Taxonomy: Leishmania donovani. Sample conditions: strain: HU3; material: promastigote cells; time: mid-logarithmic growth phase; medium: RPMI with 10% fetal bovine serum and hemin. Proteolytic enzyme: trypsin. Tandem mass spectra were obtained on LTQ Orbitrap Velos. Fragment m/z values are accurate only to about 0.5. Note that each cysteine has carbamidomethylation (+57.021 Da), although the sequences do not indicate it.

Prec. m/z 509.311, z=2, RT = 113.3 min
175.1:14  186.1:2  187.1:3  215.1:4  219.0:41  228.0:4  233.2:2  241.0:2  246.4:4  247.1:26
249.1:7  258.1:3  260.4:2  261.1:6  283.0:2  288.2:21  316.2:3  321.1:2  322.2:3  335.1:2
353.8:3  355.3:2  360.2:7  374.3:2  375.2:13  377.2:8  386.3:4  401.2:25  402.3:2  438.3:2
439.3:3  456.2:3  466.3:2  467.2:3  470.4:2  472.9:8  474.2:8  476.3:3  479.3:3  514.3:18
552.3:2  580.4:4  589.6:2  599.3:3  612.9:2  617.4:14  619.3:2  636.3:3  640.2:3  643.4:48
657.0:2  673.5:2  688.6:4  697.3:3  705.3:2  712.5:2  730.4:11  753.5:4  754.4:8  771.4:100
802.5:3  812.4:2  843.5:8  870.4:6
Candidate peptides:
1. FVQEIILR - 99%
Modified residues: none
Elemental formula: C48H80N12O12
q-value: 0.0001
Residues the ladder does not order: none
Annotation:
771.4 → y(6)
643.4 → y(5)
219.0 → a(2)
247.1 → b(2)
401.2 → y(3)
288.2 → y(2)
514.3 → y(4)
617.4 → b(5)
175.1 → y(1)
375.2 → b(3)
730.4 → b(6)
843.5 → b(7)
754.4 → y(6)-NH3
870.4 → y(7)
753.5 → y(6)-H2O
599.3 → b(5)-H2O
476.3 → a(4)
402.3 → y(3)+i